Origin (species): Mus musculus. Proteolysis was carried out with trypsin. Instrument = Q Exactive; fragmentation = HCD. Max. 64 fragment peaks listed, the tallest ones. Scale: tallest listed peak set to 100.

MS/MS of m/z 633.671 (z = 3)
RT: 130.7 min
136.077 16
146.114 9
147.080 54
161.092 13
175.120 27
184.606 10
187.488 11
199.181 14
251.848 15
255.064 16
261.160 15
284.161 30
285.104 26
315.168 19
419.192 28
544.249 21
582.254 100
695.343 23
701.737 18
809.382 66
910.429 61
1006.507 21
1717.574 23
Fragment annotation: imm(Y) (136.077), a2+ (161.092), y1+ (175.120), int. LF (261.160), b3-H2O+ (284.161), int. INS (315.168), y3+ (419.192), y4+ (582.254), y5+ (695.343), y6+ (809.382), y7+ (910.429)
Best match: STLINSLFLTNLYEDR (fairly high, 90%)
PTMs: none
Molecular formula: C85H135N21O28
Calculated monoisotopic mass: 1897.9785 Da
Protein's organism: Mus musculus
Residues whose order the peaks leave open: S1-L9, E14-D15